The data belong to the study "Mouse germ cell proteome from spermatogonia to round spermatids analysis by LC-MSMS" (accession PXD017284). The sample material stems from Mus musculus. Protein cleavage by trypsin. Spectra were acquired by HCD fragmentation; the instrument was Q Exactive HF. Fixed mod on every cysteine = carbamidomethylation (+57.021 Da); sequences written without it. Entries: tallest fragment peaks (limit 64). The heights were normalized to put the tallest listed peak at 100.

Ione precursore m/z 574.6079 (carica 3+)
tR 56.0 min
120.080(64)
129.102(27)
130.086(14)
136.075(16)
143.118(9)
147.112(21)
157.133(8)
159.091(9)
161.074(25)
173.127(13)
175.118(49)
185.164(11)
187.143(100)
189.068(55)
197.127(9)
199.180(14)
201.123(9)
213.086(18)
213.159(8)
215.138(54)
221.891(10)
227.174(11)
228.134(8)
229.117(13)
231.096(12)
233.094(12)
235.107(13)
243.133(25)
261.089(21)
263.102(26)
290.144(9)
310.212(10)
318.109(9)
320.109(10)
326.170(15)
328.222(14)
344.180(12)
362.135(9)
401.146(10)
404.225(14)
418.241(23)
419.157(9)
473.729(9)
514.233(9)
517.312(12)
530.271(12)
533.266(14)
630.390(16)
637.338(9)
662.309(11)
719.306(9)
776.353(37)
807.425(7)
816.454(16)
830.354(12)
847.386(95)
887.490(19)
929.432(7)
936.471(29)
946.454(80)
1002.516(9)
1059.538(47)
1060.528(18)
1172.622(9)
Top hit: MGMETLLVANEDKDR (confidence 0.99)
Matched intensity: 63%
Cleavages seen: 12 of 14
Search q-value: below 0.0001
Source protein: Liprin-beta-2 (Ppfibp2, O35711)
Residues: 283-297
Precursor neutral mass: 1720.802 Da
Residues the ladder does not order: M1-G2, A9-N10
Annotation:
120.080(64) "n/a"
129.102(27) "n/a"
130.086(14) "n/a"
136.075(16) "n/a"
143.118(9) "n/a"
147.112(21) "n/a"
157.133(8) "n/a"
159.091(9) "n/a"
161.074(25) "a2"
173.127(13) "n/a"
175.118(49) "y1"
185.164(11) "LV-CO internal"
187.143(100) "TL-CO internal"
189.068(55) "b2"
197.127(9) "TL-H2O internal"
199.180(14) "LL-CO internal"
201.123(9) "n/a"
213.086(18) "ET-H2O internal"
213.159(8) "LV internal"
215.138(54) "TL internal"
221.891(10) "n/a"
227.174(11) "LL internal"
228.134(8) "n/a"
229.117(13) "n/a"
231.096(12) "ET internal"
233.094(12) "ME-CO internal"
235.107(13) "n/a"
243.133(25) "n/a"
261.089(21) "ME internal"
263.102(26) "n/a"
290.144(9) "y2"
310.212(10) "TLL-H2O internal"
318.109(9) "GME internal"
320.109(10) "b3"
326.170(15) "ETL-H2O internal"
328.222(14) "TLL internal"
344.180(12) "ETL internal"
362.135(9) "MET internal"
401.146(10) "n/a"
404.225(14) "n/a"
418.241(23) "y3"
419.157(9) "GMET internal"
473.729(9) "y8 2+"
514.233(9) "n/a"
517.312(12) "n/a"
530.271(12) "y9 2+"
533.266(14) "y4"
630.390(16) "n/a"
637.338(9) "y11 2+"
662.309(11) "y5"
719.306(9) "n/a"
776.353(37) "n/a"
807.425(7) "n/a"
816.454(16) "n/a"
830.354(12) "y7-NH3"
847.386(95) "y7"
887.490(19) "n/a"
929.432(7) "y8-NH3"
936.471(29) "n/a"
946.454(80) "y8"
1002.516(9) "n/a"
1059.538(47) "y9"
1060.528(18) "n/a"
1172.622(9) "y10"
Probable second peptide in the scan: FDAGELITQR (2+), giving b2 = 263.102, y3 = 404.225, y5 = 630.390, y7 = 816.454, y8 = 887.490, y9 = 1002.516